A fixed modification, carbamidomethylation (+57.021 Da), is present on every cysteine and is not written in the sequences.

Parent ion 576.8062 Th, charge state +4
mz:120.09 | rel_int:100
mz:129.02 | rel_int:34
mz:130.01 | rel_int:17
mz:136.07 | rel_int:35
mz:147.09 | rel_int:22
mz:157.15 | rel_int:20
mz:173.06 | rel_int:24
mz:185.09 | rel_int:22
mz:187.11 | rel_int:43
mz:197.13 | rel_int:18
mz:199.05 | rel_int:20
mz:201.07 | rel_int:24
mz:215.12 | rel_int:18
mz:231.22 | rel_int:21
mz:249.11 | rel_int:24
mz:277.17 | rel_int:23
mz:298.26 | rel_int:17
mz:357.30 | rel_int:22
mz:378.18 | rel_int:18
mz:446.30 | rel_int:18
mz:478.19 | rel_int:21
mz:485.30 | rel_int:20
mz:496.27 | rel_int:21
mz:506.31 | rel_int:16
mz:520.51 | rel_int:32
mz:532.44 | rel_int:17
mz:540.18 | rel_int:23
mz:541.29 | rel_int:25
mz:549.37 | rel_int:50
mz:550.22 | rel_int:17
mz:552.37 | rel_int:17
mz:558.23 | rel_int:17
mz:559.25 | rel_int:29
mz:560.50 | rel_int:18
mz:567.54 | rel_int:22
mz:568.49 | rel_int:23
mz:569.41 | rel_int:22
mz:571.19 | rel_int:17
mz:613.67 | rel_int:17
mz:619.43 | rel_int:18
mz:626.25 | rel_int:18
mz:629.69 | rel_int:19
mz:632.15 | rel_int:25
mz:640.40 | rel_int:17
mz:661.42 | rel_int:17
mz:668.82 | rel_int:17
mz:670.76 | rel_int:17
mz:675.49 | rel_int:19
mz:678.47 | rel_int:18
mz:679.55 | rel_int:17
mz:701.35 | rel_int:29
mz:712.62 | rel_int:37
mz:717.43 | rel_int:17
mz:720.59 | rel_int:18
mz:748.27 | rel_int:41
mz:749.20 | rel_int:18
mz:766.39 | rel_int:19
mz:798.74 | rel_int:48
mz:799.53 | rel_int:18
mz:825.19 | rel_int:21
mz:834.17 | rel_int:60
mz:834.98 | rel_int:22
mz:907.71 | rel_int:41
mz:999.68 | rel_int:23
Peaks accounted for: 147.09 [y1 +K] | 357.30 [y3 +PI] | 520.51 [y4 +Y] | 999.68 [y9] | 668.82 [y12++ +SLH] | 712.62 [y13++ +S] | 748.27 [y14++ +A] | 798.74 [y15++ +T] | 834.17 [y16++ +A] | 907.71 [y17++ +F] | 215.12 [b2 +LT] | 197.13 [b2-H2O] | 187.11 [a2] | 120.09 [Imm-F] | 136.07 [Imm-Y]
Candidate: LTEFFATASSLHATHGLYPIK (99%)
PTMs: none | Formula: C108H162N26O30 | Intensity explained: 35% | Source protein: Peptidase c13 family protein (TGME49_252440, A0A125YT52) | Location: 365-385 | Measured neutral mass: 2303.196 Da | Order taken from the database: L1-T2, E3-F4, S10-H12, A13-L17, P19-I20

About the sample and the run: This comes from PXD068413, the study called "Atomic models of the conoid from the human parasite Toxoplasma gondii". The specimen is from Toxoplasma gondii. For digestion, trypsin was used. The instrument used was Orbitrap Eclipse. The fragment scans are low resolution (about ±0.5 m/z).